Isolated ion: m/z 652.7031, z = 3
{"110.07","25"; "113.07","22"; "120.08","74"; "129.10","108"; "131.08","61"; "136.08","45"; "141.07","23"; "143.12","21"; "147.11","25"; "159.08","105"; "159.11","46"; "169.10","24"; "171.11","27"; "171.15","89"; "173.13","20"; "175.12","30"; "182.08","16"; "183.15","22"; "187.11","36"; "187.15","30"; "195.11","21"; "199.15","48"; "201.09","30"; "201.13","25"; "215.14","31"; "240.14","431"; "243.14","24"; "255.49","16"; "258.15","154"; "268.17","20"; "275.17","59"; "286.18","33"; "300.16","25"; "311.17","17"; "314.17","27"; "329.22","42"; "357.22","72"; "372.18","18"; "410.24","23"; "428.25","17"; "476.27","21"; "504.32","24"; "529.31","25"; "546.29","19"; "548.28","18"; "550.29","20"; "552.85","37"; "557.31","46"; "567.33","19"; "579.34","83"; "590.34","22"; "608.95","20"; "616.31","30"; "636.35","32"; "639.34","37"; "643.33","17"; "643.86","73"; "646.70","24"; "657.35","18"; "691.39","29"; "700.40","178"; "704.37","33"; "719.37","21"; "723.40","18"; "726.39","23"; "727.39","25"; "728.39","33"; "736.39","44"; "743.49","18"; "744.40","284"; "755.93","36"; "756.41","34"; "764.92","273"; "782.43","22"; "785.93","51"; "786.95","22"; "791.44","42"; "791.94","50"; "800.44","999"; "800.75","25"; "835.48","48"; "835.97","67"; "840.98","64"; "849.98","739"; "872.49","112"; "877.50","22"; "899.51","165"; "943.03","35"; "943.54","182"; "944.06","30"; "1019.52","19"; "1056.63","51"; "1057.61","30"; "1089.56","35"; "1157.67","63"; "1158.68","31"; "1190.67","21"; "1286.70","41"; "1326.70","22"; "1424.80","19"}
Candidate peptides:
* ASVVAELETLAKPTRDQK (0.99)
Molecular formula: C84H146N24O29
Monoisotopic mass: 1955.0688 Da
Mass error: +9.6 ppm
Protein match: Chaperonin GroEL (groL, A0A4V0YRB5)
Neutral mass: 1955.087 Da
Peptide ends: one end was not made by the enzyme
Peak assignments: {"800.44": "y14++", "849.98": "y15++", "240.14": "b3-H2O", "744.40": "y6", "764.92": "y13++", "943.54": "y8", "700.40": "y12++", "899.51": "y16++", "258.15": "b3", "872.49": "y7", "129.10": "y1-H2O", "159.08": "b2", "171.15": "int(VV-CO)", "579.34": "y10++", "643.86": "y11++", "357.22": "b4", "840.98": "y15-H2O++", "1157.67": "y10", "131.08": "a2", "275.17": "y2", "1056.63": "y9", "791.94": "y14-NH3++", "199.15": "int(VV)", "159.11": "int(SV-CO)", "791.44": "y14-H2O++", "329.22": "a4", "1286.70": "y11", "755.93": "y13-H2O++", "187.11": "int(SV)", "943.03": "y17++", "756.41": "y13-NH3++", "286.18": "int(SVV)", "215.14": "int(TL)", "201.09": "int(AE)", "187.15": "int(TL-CO)", "691.39": "y12-H2O++", "171.11": "int(VA)", "314.17": "int(AEL)", "727.39": "y6-NH3", "147.11": "y1", "300.16": "int(VAE)", "169.10": "int(SV-H2O)", "646.70": "prec-H2O+++", "243.14": "int(EL)", "410.24": "b5-H2O", "726.39": "y6-H2O", "141.07": "b2-H2O", "143.12": "int(VA-CO)", "268.17": "int(SVV-H2O)", "546.29": "y4", "372.18": "y3-H2O", "428.25": "b5"}

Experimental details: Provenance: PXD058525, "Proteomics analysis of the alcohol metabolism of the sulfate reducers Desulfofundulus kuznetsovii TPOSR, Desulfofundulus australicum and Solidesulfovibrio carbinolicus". Recorded for this sample: material: cells; genotype: wild type; treatment: electron donor: methanol; dose: 20 mM; medium: sulfate basal medium with cobalt and vitamin B12; time: mid-exponential phase. Peptides were generated by digestion with trypsin. Note that the data were acquired on Orbitrap Exploris 480 with HCD fragmentation.